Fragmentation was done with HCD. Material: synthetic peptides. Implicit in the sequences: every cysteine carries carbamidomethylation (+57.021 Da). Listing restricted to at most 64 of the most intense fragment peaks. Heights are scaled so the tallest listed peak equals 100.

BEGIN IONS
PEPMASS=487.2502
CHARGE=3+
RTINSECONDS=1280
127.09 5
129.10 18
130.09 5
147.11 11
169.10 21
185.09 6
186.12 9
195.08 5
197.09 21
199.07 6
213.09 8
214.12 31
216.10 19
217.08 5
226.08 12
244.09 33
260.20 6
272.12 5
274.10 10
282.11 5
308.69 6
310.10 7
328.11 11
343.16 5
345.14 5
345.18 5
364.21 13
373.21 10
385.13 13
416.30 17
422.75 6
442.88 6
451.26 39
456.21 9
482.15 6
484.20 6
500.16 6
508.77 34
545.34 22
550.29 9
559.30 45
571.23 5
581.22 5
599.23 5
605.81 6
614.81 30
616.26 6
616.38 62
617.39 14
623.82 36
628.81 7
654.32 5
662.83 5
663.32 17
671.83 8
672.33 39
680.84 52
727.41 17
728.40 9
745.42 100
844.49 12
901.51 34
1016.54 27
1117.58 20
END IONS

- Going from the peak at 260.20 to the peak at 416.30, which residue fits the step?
  A gap of 156.10 fits arginine (R), residue mass 156.10.

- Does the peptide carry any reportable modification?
  No, none to report.

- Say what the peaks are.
    147.11 y1 +K
  260.20 y2 +L
  416.30 y3 +R
  545.34 y4 +E
  616.38 y5 +A
  308.69 y5(2+)
  745.42 y6 +E
  373.21 y6(2+)
  844.49 y7 +V
  422.75 y7(2+)
  901.51 y8 +G
  451.26 y8(2+)
  1016.54 y9 +D
  508.77 y9(2+)
  1117.58 y10 +T
  559.30 y10(2+)
  623.82 y11(2+) +E
  680.84 y12(2+) +N
  214.12 b2 +VN
  343.16 b3 +E
  616.26 b6 +TDG
  129.10 y1-H2O
  130.09 y1-NH3
  727.41 y6-H2O
  364.21 y6-H2O(2+)
  550.29 y10-H2O(2+)
  614.81 y11-H2O(2+)
  671.83 y12-H2O(2+)
  672.33 y12-NH3(2+)
  197.09 b2-NH3
  599.23 b6-NH3
  186.12 a2
  199.07 TD-H2O internal
  216.10 NE-CO internal
  217.08 TD internal
  226.08 NE-H2O internal
  244.09 NE internal
  272.12 DGV internal
  274.10 TDG internal
  345.14 NET internal

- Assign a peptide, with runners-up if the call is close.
  1) VNETDGVEAERLK 99%

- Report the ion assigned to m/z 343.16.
  mz=343.16; ion=b3; description=the first 3 residues (VNE), charge 1+

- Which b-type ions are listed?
  b2, b3 and b6.